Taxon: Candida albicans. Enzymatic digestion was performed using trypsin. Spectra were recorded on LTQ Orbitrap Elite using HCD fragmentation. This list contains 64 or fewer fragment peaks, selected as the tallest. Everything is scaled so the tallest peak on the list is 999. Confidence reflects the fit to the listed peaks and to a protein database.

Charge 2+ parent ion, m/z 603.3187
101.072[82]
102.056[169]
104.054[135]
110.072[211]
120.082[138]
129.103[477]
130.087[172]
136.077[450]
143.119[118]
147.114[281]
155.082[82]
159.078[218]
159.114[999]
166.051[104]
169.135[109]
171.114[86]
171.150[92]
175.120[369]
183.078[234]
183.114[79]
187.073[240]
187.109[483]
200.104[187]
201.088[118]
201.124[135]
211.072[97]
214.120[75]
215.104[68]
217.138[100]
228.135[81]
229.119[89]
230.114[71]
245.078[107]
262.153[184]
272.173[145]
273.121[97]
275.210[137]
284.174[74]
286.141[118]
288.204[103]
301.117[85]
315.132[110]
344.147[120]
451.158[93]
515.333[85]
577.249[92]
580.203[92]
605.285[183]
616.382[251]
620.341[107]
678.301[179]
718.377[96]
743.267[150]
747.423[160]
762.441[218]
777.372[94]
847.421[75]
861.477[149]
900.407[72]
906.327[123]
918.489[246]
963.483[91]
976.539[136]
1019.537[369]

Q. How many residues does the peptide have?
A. 11 amino acid residues.

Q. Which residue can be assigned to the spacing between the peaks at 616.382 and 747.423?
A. Taking the difference yields 131.041, in agreement with methionine (M), residue mass 131.040.

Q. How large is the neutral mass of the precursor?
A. From (m/z − 1.00728) × 2 we get 1204.623 Da.

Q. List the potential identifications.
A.
1) SVTGNMTQVIR | 0.90

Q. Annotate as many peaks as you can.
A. 159.114 -> a2, 187.109 -> b2, 175.120 -> y1, 1019.537 -> y9, 616.382 -> y5, 918.489 -> y8, 747.423 -> y6, 104.054 -> imm. M, 288.204 -> y2, 273.121 -> int(TGN), 515.333 -> y4, 101.072 -> imm. Q

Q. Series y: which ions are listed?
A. y1, y2, y4, y5, y6, y8 and y9.

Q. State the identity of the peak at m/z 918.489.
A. m/z 918.489 corresponds to y8, i.e. the last 8 residues (GNMTQVIR), charge 1+.

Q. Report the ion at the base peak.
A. The peak at m/z 159.114 comes from a2, that is, the first 2 residues (SV), charge 1+, minus CO.